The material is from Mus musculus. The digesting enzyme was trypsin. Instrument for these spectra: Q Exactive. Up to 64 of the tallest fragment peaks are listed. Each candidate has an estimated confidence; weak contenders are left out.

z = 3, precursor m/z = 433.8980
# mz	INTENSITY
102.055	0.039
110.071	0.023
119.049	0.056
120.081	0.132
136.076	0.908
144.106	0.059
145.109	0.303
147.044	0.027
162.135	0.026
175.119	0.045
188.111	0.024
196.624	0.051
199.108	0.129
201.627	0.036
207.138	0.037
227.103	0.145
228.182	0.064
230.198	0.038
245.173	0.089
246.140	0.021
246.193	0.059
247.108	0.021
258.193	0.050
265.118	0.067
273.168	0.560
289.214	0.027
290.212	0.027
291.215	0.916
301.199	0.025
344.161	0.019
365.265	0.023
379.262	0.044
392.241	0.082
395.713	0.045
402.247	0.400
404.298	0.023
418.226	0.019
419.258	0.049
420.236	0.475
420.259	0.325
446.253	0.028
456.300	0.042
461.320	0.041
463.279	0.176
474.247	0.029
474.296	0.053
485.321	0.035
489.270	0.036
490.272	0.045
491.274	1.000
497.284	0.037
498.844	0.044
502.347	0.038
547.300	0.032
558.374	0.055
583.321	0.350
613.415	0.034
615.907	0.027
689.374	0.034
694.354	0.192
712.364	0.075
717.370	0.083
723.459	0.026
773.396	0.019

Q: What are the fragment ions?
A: 291.215 (y1 +K(+144.10)), 420.259 (y2 +E), 583.321 (y3 +Y), 712.364 (y4 +E), 273.168 (b1 +(+144.10)-Q), 420.236 (b2 +F), 491.274 (b3 +A), 717.370 (b5 +PE), 402.247 (y2-H2O), 201.627 (y2-H2O^2+), 694.354 (y4-H2O), 474.247 (b3-NH3), 245.173 (a1), 392.241 (a2), 463.279 (a3), 689.374 (a5), 199.108 (PE-CO internal), 227.103 (PE internal), 102.055 (Imm-E), 120.081 (Imm-F), 136.076 (Imm-Y), 145.109 (tag ion)

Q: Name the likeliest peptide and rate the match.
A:
  (+144.10)-QFAPEYEK(+144.10)	confident

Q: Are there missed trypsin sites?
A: Missed cleavages: none.